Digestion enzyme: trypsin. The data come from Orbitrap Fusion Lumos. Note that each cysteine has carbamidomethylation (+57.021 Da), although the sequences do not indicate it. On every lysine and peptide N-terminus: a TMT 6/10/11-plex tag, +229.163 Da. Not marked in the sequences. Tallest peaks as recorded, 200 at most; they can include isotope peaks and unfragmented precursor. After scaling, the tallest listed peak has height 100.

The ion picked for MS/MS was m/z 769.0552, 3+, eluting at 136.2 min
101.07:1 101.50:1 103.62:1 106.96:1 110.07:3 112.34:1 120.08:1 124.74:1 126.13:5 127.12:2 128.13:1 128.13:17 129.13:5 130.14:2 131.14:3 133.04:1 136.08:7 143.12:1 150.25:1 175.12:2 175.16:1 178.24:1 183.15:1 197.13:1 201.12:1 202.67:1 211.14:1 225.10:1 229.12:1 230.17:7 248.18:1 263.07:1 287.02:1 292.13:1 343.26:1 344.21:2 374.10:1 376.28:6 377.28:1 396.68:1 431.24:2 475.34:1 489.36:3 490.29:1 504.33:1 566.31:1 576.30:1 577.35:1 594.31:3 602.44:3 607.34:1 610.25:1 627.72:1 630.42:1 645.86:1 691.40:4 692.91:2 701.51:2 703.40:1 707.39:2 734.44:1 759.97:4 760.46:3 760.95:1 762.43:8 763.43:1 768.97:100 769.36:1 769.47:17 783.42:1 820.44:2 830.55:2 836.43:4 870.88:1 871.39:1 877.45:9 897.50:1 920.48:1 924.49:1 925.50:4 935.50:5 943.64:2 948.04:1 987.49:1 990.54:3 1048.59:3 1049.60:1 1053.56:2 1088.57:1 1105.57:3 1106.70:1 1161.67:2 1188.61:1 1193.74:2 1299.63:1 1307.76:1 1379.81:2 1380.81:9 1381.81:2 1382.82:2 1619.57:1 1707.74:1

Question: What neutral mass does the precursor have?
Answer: (m/z − 1.00728) × 3 = 2304.144 Da.

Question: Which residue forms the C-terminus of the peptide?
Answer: R = arginine.

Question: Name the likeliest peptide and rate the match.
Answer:
#1 LFSNAYQM[Oxidation]DLGGCITTLR (confidence 99%)

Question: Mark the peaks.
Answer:
* 101.07 = imm(Q)
* 120.08 = imm(F)
* 126.13 = reporter
* 127.12 = reporter
* 128.13 = reporter
* 128.13 = reporter
* 129.13 = reporter
* 130.14 = reporter
* 131.14 = reporter
* 133.04 = imm(C(cam))
* 136.08 = imm(Y)
* 175.12 = y1
* 230.17 = intact tag
* 343.26 = b1
* 490.29 = y4
* 577.35 = b3
* 691.40 = b4
* 734.44 = a5
* 762.43 = b5
* 820.44 = y7
* 877.45 = y8
* 897.50 = a6
* 925.50 = b6
* 990.54 = y9
* 1053.56 = b7
* 1105.57 = y10
* 1188.61 = y11-CH4SO

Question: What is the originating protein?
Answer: Aldehyde dehydrogenase domain-containing protein (ALDH1A1, A0ABI7Y9T4), residues 114 to 131.

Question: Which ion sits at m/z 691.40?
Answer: The m/z 691.40 peak is b4, meaning the first 4 residues (LFSN), charge 1+.